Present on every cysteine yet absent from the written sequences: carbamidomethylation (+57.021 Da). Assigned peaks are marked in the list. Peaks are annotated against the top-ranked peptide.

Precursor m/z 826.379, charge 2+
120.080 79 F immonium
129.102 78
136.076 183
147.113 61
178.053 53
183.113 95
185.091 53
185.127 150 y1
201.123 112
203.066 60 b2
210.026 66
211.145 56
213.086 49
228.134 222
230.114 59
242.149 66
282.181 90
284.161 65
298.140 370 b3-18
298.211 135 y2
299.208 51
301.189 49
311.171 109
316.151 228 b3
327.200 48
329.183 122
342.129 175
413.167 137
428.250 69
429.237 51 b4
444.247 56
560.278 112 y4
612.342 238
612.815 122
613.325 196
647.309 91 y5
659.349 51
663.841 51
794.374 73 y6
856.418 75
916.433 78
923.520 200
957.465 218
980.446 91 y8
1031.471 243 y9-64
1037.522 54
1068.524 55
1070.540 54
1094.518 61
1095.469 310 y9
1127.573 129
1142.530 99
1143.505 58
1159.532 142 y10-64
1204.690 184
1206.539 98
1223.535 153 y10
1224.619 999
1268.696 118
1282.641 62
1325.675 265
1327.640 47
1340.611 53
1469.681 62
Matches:
1. DSLLQDGEFSM[Oxidation]DLR[Label:13C(6)15N(4)] (99%)
Mods: oxidation on M11 and a heavy SILAC label on R14; Molecular formula: C62[13C]6H108N14[15N]4O27S; Calculated monoisotopic mass: 1650.7435 Da; Matched intensity: 28%; Source protein: Profilin-1 (PFN1, P07737); Protein positions: 76-89; Neutral mass: 1650.743 Da; Residues whose order the peaks leave open: D1-S2, G7-E8, M11-D12

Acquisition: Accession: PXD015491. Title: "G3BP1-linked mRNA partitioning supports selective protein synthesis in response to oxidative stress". Sampled organism(s): Homo sapiens. Recorded for this sample: strain: PC-3; material: cells; extract: streptavidin pull-down of APEX-biotinylated proteins; silac mix: light empty-vector APEX control and heavy APEX-G3BP1. The peptides result from digestion with trypsin. Acquisition: HCD on Orbitrap Fusion Lumos.